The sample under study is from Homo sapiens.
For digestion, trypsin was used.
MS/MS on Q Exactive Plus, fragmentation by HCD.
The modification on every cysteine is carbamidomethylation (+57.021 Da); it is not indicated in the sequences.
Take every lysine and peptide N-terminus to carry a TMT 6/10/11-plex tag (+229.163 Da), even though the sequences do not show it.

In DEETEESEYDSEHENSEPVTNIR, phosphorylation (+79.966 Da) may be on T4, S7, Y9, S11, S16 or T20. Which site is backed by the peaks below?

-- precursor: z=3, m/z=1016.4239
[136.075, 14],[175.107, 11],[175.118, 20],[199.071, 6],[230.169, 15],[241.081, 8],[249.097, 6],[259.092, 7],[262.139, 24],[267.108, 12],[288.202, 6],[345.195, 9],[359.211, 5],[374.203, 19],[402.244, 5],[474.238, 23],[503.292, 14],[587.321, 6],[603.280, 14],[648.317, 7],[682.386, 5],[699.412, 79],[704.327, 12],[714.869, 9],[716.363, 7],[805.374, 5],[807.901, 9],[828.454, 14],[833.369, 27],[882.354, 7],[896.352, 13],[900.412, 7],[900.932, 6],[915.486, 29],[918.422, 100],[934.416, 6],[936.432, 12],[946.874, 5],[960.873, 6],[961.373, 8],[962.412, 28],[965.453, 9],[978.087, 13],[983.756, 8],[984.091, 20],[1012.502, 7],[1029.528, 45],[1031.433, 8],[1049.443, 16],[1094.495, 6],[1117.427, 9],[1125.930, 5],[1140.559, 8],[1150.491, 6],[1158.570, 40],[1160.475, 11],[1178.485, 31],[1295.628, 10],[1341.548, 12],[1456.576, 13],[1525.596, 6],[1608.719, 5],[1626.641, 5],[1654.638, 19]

The location is S11: DEETEESEYDS(ph)EHENSEPVTNIR. b9 at 1341.548 and b10 at 1456.576 can be explained by S11 but not by Y9. Fits S11, not S7: b7 at 1049.443, b8 at 1178.485 and b10 at 1456.576. The signal assigned to y8 at 915.486, y9 at 1029.528 and y10 at 1158.570 is compatible with S11 and not with S16.

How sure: confident
Ion assignments: imm Y = 136.075, y1 = 175.118, tag ion = 230.169, internal EE-H2O = 241.081, internal EH-H2O = 249.097, internal EE = 259.092, internal EH = 267.108, y2 = 288.202, b1 = 345.195, y3 = 402.244, b2 = 474.238, y4 = 503.292, b3 = 603.280, y11²⁺ = 648.317, y6-NH3 = 682.386, y6 = 699.412, b4 = 704.327, a5 = 805.374, y7 = 828.454, b5 = 833.369, b13-H3PO4²⁺ = 896.352, y8 = 915.486, a6 = 934.416, b14-H3PO4²⁺ = 960.873, b14-H3PO4²⁺ isotope = 961.373, b6 = 962.412, parent-H3PO4³⁺ = 983.756, parent-H3PO4³⁺ isotope = 984.091, y9-NH3 = 1012.502, y9 = 1029.528, b7-H2O = 1031.433, b7 = 1049.443, b17-H3PO4²⁺ = 1125.930, y10-H2O = 1140.559, a8 = 1150.491, y10 = 1158.570, b8-H2O = 1160.475, b8 = 1178.485, y11 = 1295.628, b9 = 1341.548, b10 = 1456.576, b11-H3PO4 = 1525.596, y14-H3PO4 = 1608.719, b12-H3PO4 = 1654.638